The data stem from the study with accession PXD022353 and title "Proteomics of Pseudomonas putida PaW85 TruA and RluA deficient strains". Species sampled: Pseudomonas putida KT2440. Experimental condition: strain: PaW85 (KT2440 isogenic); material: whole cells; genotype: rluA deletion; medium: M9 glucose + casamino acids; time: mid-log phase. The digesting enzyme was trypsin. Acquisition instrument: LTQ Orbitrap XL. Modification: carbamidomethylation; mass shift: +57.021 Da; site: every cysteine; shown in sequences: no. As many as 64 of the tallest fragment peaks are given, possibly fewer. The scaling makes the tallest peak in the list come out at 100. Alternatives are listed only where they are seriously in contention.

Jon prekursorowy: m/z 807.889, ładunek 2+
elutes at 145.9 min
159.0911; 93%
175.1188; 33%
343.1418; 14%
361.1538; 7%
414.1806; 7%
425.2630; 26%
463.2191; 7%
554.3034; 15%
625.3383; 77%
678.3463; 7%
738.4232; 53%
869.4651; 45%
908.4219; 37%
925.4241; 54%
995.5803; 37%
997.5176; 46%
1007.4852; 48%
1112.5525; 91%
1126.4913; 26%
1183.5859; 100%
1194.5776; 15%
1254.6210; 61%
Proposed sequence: AGMTAADQMIAEHLR (0.99)
Chemical formula: C66H111N21O22S2
Monoisotopic mass: 1613.7654 Da
Bond coverage: 11 of 14
Species: Pseudomonas putida
Annotation: y1+ 175.12 | y3+ 425.26 | y4+ 554.30 | y5+ 625.34 | y6+ 738.42 | y7+ 869.47 | y8+ 997.52 | y9+ 1112.55 | y10+ 1183.59 | y11+ 1254.62 | y12++ 678.35 | b4+ 361.15 | b4-H2O+ 343.14 | b5-H2O+ 414.18